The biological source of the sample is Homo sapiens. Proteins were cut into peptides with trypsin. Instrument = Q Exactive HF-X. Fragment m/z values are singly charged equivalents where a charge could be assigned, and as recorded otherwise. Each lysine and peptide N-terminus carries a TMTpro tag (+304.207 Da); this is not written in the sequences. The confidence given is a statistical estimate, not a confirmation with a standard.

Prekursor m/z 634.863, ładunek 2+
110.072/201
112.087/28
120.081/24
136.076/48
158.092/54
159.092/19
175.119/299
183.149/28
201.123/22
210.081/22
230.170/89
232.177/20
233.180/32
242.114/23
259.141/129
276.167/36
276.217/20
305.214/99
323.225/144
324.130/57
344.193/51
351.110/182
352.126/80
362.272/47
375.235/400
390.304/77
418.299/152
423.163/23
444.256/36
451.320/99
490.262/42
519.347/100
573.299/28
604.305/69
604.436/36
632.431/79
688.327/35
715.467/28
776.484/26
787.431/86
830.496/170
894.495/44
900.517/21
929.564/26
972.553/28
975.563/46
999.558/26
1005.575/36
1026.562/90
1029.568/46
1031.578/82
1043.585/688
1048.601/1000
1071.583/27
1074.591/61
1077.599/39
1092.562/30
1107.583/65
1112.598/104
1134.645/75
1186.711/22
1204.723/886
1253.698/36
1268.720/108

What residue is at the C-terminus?
Arginine, R.

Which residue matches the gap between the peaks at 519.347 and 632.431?
The two peaks differ by 113.084; this matches leucine or isoleucine (L/I), residue mass 113.084.

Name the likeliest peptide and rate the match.
ITLM[Oxidation]DVTR
Confidence in the match: 99%
Could also be: none close

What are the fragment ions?
  175.12 y1
  276.17 y2
  375.24 y3
  490.26 y4
  418.30 b1
  519.35 b2
  632.43 b3
  894.50 b5
  158.09 y1-NH3
  259.14 y2-NH3
  573.30 y5-CH4SO
  787.43 y7-CH4SO
  715.47 b4-CH4SO
  830.50 b5-CH4SO
  929.56 b6-CH4SO
  390.30 a1
  604.44 a3
  1268.72 p
  112.09 imm(R-NH3)
  305.21 cleaved tag

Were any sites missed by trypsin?
No.

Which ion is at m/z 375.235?
m/z 375.235: y3, the last 3 residues (VTR), charge 1+.

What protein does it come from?
Titin (TTN, Q8WZ42), residues 22982 to 22989.